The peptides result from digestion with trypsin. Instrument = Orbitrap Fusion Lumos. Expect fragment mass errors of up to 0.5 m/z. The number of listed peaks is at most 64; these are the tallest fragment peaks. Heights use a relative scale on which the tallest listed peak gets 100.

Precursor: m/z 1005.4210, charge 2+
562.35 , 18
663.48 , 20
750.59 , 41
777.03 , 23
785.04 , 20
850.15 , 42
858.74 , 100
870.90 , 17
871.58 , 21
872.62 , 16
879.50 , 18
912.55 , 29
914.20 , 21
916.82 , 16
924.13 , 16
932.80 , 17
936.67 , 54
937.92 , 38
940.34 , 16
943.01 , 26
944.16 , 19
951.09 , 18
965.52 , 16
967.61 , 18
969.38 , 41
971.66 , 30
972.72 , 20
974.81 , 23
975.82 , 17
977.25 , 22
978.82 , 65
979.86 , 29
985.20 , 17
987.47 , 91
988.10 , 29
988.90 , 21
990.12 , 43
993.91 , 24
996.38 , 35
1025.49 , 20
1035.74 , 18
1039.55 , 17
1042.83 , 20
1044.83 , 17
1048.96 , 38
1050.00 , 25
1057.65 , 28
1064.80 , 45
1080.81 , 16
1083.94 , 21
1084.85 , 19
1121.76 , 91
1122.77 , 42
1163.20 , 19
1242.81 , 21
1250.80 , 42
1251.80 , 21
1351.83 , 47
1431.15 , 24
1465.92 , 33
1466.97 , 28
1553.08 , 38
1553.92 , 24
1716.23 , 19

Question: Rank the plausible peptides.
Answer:
#1 MYYSNTEGGAWSTHYDK	0.99

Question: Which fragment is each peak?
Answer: y4 (562.35), y5 (663.48), y6 (750.59), y14 2+ (777.03), y15 2+ (858.74), b7-H2O (871.58), b16 2+ (932.80), y7 (936.67), y16 2+ (940.34), p-H2O 2+ (996.38), b10-NH3 (1057.65), y9 (1064.80), y10 (1121.76), y10 M+1 (1122.77), b11-H2O (1242.81), y11 (1250.80), y11 M+1 (1251.80), y12 (1351.83), y13 (1465.92), y13 M+1 (1466.97), y14 (1553.08), y14 M+1 (1553.92)

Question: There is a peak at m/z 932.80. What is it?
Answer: The ion observed at m/z 932.80 is b16 2+. It represents the first 16 residues (MYYSNTEGGAWSTHYD), charge 2+.

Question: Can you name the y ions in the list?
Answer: y4, y5, y6, y7, y9, y10, y11, y12, y13, y14, y15 and y16.

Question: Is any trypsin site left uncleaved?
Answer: Missed sites: 0.